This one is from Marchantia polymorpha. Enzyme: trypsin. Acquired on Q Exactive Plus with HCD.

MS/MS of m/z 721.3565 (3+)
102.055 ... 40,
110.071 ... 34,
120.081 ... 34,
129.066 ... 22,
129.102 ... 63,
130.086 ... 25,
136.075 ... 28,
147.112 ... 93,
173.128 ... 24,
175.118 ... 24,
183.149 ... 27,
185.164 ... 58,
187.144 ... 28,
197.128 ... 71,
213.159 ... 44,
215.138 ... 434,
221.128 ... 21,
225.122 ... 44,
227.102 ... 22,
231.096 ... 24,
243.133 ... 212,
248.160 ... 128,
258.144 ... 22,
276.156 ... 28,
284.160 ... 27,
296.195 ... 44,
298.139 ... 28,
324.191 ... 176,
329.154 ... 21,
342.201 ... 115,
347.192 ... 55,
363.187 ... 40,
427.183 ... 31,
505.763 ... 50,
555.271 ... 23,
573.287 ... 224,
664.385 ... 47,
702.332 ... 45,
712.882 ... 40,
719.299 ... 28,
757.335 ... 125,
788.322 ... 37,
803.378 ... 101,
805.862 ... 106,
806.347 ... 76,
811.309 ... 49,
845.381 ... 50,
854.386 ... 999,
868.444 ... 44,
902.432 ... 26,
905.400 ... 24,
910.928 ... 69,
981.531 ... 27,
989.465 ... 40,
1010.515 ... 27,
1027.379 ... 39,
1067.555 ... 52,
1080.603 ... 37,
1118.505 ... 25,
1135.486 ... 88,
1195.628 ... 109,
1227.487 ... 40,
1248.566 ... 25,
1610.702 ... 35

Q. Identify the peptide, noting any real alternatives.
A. EIVLPPHEEESVTEPEAEK
Match confidence: secure
Other candidates: none close

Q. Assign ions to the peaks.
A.
  102.055 a1
  110.071 immonium H
  129.102 y1-H2O
  130.086 y1-NH3
  147.112 y1
  185.164 internal IV-CO
  213.159 internal IV
  215.138 a2
  225.122 b2-H2O
  227.102 internal EP
  231.096 internal TE
  243.133 b2
  258.144 y2-H2O
  276.156 y2
  298.139 internal PEA
  324.191 b3-H2O
  342.201 b3
  347.192 y3
  427.183 internal EPEA
  555.271 y5-H2O
  573.287 y5
  702.332 y6
  719.299 internal PPHEEE
  757.335 y13^2
  803.378 y7
  805.862 y14^2
  845.381 y15-H2O^2
  854.386 y15^2
  910.928 y16^2
  1610.702 y14
Likely co-fragmented peptide: DGRPVTIELVDTK [z=2] - y2 248.160, b3 329.154, y3 363.187, b8 868.444, b9 981.531, b10 1080.603, b11 1195.628